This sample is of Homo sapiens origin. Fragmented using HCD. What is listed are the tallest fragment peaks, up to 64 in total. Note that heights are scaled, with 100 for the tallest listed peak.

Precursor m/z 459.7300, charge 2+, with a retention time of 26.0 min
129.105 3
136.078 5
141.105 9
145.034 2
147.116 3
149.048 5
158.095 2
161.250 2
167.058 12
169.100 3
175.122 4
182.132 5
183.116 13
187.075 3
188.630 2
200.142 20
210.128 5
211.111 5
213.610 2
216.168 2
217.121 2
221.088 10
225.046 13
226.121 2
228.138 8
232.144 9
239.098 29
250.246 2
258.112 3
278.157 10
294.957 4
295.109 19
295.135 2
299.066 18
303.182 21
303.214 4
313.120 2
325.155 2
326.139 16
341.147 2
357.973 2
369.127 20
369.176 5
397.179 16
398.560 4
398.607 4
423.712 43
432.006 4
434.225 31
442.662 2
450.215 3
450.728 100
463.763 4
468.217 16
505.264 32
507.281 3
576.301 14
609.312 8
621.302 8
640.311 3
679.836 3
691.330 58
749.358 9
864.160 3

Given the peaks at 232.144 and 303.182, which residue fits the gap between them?
The gap equals 71.038 and corresponds to alanine (A), which has a residue mass of 71.037.

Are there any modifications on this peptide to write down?
No modifications to list.

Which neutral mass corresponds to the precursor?
917.445 Da, calculated as (m/z − 1.00728) × 2.

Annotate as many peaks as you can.
175.122 → y1
232.144 → y2
303.182 → y3
434.225 → y4
505.264 → y5
576.301 → y6
691.330 → y7
228.138 → b2
158.095 → y1-NH3
210.128 → b2-H2O
211.111 → b2-NH3
325.155 → b3-H2O
326.139 → b3-NH3
397.179 → b4-NH3
468.217 → b5-NH3
200.142 → a2
450.728 → precursor-H2O^2
187.075 → int. DA
258.112 → int. DAA

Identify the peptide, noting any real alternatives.
QVDAAMAGR
Reliability: near certain
Close rivals: none

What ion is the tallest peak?
The peak at m/z 450.728 is precursor-H2O^2: the whole peptide after loss of water.

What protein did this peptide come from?
Vitronectin (VTN, P04004), residues 345 to 353.